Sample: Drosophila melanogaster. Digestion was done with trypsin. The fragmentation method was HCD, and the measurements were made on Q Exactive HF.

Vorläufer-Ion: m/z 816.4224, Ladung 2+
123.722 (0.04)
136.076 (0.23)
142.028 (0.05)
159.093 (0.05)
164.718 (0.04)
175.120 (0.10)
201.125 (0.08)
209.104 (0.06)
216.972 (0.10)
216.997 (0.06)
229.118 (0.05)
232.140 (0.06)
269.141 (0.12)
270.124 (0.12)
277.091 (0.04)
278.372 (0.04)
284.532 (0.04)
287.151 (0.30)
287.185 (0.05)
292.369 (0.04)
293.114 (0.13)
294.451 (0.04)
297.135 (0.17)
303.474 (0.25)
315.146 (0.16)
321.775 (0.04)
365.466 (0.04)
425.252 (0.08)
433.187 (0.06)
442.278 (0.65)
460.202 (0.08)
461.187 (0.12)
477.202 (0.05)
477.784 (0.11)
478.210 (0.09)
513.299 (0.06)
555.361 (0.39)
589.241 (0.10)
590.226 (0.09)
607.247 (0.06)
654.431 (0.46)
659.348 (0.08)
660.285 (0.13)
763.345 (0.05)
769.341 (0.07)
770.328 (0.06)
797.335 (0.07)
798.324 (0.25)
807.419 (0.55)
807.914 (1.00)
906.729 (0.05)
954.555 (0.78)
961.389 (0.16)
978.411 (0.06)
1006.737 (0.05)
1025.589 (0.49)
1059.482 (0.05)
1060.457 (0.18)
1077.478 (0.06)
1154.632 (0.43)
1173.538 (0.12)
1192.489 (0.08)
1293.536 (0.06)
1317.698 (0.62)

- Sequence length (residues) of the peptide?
  A total of 13 residues.

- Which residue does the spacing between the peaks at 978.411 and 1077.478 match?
  The spacing of 99.067 matches valine (V), whose residue mass is 99.068.

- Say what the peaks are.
    175.12 y1 +R
  232.14 y2 +G
  442.28 y4 +PL
  555.36 y5 +L
  654.43 y6 +V
  954.56 y8 +HY
  477.78 y8^2
  1025.59 y9 +A
  513.30 y9^2
  1154.63 y10 +E
  1317.70 y11 +Y
  659.35 y11^2
  315.15 b2 +QW
  478.21 b3 +Y
  607.25 b4 +E
  978.41 b7 +AHY
  1077.48 b8 +V
  425.25 y4-17
  297.14 b2-18
  460.20 b3-18
  461.19 b3-17
  589.24 b4-18
  590.23 b4-17
  660.29 b5-18
  797.34 b6-18
  798.32 b6-17
  961.39 b7-17
  1059.48 b8-18
  1060.46 b8-17
  1173.54 b9-17
  287.15 a2
  807.42 precursor-18^2
  807.91 precursor-17^2
  209.10 internal AH
  293.11 internal YE
  136.08 immonium Y
  159.09 immonium W

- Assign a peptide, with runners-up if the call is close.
  QWYEAHYVLPLGR
Assignment confidence: near certain
Not ruled out: nothing close

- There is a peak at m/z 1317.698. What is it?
  Peak m/z 1317.698 -> y11: the last 11 residues (YEAHYVLPLGR), charge 1+.

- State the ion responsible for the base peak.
  Assignment for m/z 807.914: precursor-17^2, i.e. the whole peptide after loss of ammonia.

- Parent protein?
  Small ribosomal subunit protein eS8 (RpS8, Q8MLY8), residues 111 to 123.

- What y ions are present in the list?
  y1, y2, y4, y5, y6, y8, y9, y10 and y11.